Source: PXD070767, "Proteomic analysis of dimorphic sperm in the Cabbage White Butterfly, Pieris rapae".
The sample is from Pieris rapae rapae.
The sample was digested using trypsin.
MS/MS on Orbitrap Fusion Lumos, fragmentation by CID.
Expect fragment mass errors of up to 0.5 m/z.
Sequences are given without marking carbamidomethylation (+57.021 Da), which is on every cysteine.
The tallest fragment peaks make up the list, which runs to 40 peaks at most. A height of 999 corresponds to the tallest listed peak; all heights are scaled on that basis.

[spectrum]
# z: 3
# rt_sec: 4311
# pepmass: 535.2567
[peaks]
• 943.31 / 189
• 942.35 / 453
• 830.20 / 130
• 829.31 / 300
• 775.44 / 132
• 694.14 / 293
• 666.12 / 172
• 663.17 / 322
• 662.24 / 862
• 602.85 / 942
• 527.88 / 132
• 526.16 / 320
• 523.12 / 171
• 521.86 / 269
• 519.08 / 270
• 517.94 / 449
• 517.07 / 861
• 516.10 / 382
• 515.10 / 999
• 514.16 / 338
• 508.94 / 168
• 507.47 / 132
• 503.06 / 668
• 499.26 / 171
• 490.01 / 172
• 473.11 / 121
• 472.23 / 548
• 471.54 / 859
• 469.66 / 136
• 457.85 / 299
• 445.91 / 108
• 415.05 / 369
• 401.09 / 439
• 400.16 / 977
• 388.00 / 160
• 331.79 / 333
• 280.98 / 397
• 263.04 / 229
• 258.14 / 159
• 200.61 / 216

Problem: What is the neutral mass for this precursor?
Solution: Take the m/z, subtract 1.00728, multiply what remains by 3, and you get 1602.748 Da.

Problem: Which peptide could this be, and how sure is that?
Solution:
1) DKVCYYIFDPAGR, probability 99%

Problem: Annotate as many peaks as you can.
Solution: 515.10: y5, 400.16: y4, 602.85: b9^2, 662.24: y6, 471.54: b7^2, 503.06: b4, 942.35: b7, 516.10: y5 iso1, 415.05: b6^2, 331.79: y6^2, 663.17: y6 iso1, 829.31: b6, 200.61: y4^2, 943.31: b7 iso1, 666.12: b5, 388.00: y7^2, 258.14: y5^2, 469.66: y8^2, 775.44: y7, 830.20: b6 iso1

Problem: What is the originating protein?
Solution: Uncharacterized protein (PIBRA_LOCUS1046, A0A9P0SW69, Pieris brassicae), residues 482 to 494; the same sequence is also encoded elsewhere (other genes: 1).

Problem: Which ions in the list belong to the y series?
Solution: y4, y5, y6, y7 and y8.